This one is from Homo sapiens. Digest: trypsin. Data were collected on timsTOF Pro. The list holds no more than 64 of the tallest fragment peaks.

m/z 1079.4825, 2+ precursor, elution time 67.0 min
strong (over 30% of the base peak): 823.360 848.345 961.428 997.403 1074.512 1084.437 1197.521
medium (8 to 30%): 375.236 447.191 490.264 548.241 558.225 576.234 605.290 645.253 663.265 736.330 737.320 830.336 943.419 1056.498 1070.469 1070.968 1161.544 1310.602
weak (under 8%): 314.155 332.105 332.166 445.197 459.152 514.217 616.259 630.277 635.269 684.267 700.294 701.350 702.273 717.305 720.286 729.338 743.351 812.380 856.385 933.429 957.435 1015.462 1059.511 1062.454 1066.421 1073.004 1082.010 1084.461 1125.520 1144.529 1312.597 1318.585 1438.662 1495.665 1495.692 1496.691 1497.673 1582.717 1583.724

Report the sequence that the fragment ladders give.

With a charge of 2+, the precursor at m/z 1079.4825 amounts to 2156.950 Da as a neutral molecule.

Start at 19.018 (water plus a proton) and follow the y series from the C-terminus:
y ion 375.236: +356.218 = a gap (residues unknown)
y ion 490.264: +115.028 = D
y ion 605.290: +115.026 = D
y ion 736.330: +131.040 = M
y ion 823.360: +87.030 = S
y ion 997.403: +174.043 = C(+71.04)
y ion 1084.437: +87.034 = S
y ion 1197.521: +113.084 = L/I
y ion 1310.602: +113.081 = L/I
y ion 1438.662: +128.060 = Q
y ion 1495.692: +57.030 = G
y ion 1582.717: +87.025 = S
Remainder from the last y ion to MH+: 575.24 = a gap (residues unknown)

b ions, from the N-terminus, starting at a proton (1.007):
b ion 332.166: +331.159 = a gap (residues unknown)
b ion 447.191: +115.025 = D
b ion 576.234: +129.043 = E
b ion 663.265: +87.031 = S
b ion 720.286: +57.021 = G
b ion 848.345: +128.059 = Q
b ion 961.428: +113.083 = L/I
b ion 1074.512: +113.084 = L/I
b ion 1161.544: +87.032 = S

Together the steps give <331.159>DESGQLLSC(+71.04)SMDD<356.218>, with each open stretch written as its mass. Mass does not tell L from I, so L stands for either.

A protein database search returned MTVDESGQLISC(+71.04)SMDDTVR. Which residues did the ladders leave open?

- MTV: calculated 331.157, observed 331.159
- TVR: calculated 356.217, observed 356.218
Whole peptide: calculated 2156.939 Da, measured 2156.950.

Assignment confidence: secure, 99%
Fragment annotation: 1084.437 [y9], 961.428 [b9], 1074.512 [b10], 1197.521 [y10], 823.360 [y7], 997.403 [y8], 848.345 [b8], 1070.968 [precursor-NH3 2+], 1310.602 [y11], 1056.498 [b10-H2O], 605.290 [y5], 576.234 [b5], 447.191 [b4], 1070.469 [precursor-H2O 2+], 943.419 [b9-H2O], 736.330 [y6], 663.265 [b6], 830.336 [b8-H2O], 375.236 [y3], 490.264 [y4], 645.253 [b6-H2O], 558.225 [b5-H2O], 1161.544 [b11], 548.241 [a5], 1496.691 [y13 iso1], 702.273 [b7-H2O], 1495.692 [y13], 720.286 [b7], 933.429 [a9], 1583.724 [y14 iso1], 856.385 [y15 2+], 1582.717 [y14], 314.155 [b3-H2O], 332.166 [b3], 635.269 [a6], 1066.421 [y9-H2O], 1438.662 [y12], 1144.529 [b11-NH3]